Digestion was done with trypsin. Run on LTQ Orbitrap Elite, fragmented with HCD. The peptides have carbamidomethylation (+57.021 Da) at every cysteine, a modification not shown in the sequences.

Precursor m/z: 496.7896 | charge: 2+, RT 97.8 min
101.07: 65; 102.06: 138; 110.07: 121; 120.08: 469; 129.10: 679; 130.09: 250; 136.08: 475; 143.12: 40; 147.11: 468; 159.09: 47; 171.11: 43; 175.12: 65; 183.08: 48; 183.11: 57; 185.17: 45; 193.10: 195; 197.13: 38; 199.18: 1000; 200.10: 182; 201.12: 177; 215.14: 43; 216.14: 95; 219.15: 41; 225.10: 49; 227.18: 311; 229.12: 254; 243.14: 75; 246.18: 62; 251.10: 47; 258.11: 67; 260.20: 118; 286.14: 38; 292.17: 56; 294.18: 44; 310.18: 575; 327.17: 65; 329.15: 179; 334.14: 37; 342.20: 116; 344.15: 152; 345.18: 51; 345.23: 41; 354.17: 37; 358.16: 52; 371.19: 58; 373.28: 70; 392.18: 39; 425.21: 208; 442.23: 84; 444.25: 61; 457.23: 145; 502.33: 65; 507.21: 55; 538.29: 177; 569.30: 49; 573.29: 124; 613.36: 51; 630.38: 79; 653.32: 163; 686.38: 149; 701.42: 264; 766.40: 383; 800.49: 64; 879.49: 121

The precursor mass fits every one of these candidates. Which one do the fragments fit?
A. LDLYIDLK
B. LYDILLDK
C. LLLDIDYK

C; LLLDIDYK. Tally of matched b and y ions: 5 for A, 3 for B and 8 for C.

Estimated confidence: 0.99
Assignments:
m/z 129.10: y1-H2O
m/z 130.09: y1-NH3
m/z 136.08: immonium Y
m/z 147.11: y1
m/z 199.18: a2
m/z 201.12: int(LD-CO)
m/z 227.18: b2
m/z 229.12: int(LD)
m/z 292.17: y2-H2O
m/z 310.18: y2
m/z 342.20: int(LLD)
m/z 344.15: int(DID)
m/z 392.18: int(IDY)
m/z 425.21: y3
m/z 457.23: int(LDID)
m/z 507.21: int(DIDY)
m/z 538.29: y4
m/z 653.32: y5
m/z 766.40: y6
m/z 879.49: y7